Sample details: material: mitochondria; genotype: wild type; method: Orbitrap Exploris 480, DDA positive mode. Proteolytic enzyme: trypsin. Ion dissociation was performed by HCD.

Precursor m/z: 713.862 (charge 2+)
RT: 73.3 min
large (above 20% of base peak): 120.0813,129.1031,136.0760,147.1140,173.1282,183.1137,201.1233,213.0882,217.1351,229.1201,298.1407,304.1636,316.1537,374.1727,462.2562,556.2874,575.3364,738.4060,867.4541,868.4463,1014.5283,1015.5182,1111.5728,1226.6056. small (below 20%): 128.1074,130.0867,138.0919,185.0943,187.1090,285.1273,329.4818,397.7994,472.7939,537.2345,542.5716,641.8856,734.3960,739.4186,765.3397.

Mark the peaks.
120.0813: F immonium; 129.1031: y1-H2O; 130.0867: y1-NH3; 136.0760: Y immonium; 147.1140: y1; 173.1282: a2; 183.1137: b2-H2O; 185.0943: internal-DP-CO; 201.1233: b2; 213.0882: internal-DP; 229.1201: internal-ID; 298.1407: b3-H2O; 316.1537: b3; 374.1727: internal-PFE; 462.2562: y4; 537.2345: internal-PFEY; 556.2874: y9^2+; 575.3364: y5; 738.4060: y6; 867.4541: y7; 1014.5283: y8; 1111.5728: y9; 1226.6056: y10

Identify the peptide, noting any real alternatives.
VTDPFEYIDSIK
Reliability: 99%

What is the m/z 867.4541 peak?
The ion at m/z 867.4541 is y7, corresponding to the last 7 residues (EYIDSIK), charge 1+.

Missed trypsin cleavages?
Missed sites: 0.